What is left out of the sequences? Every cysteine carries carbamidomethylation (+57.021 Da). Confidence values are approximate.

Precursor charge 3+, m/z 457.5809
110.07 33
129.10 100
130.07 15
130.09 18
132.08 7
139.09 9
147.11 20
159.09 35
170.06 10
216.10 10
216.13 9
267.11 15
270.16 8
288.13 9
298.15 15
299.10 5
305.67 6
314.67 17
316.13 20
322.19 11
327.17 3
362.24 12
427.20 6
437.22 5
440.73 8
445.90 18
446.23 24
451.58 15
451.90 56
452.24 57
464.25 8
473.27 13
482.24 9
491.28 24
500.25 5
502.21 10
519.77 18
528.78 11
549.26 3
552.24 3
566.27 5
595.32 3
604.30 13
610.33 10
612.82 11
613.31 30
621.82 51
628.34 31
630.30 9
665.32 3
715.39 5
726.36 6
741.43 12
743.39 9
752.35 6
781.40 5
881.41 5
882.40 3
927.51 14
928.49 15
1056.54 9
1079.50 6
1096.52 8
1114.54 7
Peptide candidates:
1) KWEWLHESKK 99%
Modified residues: none
Calculated monoisotopic mass: 1369.7143 Da
Share of listed intensity explained: 81%
Cleavages seen: 9 of 9
Protein match: Aurora kinase A- and ninein-interacting protein (AUNIP, Q9H7T9)
Organism: Homo sapiens
Precursor neutral mass: 1369.721 Da
Identified fragments: 110.07 (H immonium); 129.10 (y1-H2O); 130.09 (y1-NH3); 147.11 (y1); 159.09 (W immonium); 216.13 (int SK); 267.11 (int HE); 288.13 (int WE-CO); 298.15 (b2-NH3); 305.67 (y5-H2O^2+); 314.67 (y5^2+); 316.13 (int WE); 362.24 (y3); 427.20 (b3-NH3); 440.73 (b6^2+); 451.58 (precursor-H2O^3+); 451.90 (precursor-NH3^3+); 452.24 (precursor-NH3^3+ isotope); 464.25 (y7^2+); 473.27 (y4-H2O); 482.24 (int HESK); 491.28 (y4); 502.21 (int WEW); 519.77 (y8-H2O^2+); 528.78 (y8^2+); 566.27 (int EWLH); 604.30 (b9-NH3^2+); 610.33 (y5-H2O); 612.82 (b9^2+); 613.31 (y9-NH3^2+); 621.82 (y9^2+); 628.34 (y5); 630.30 (b4); 715.39 (a5); 726.36 (b5-NH3); 741.43 (y6); 743.39 (b5); 927.51 (y7); 1056.54 (y8); 1079.50 (b8-NH3); 1096.52 (b8)

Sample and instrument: The biological material was derived from Homo sapiens. Digestion of the proteins employed trypsin. Acquired with HCD fragmentation.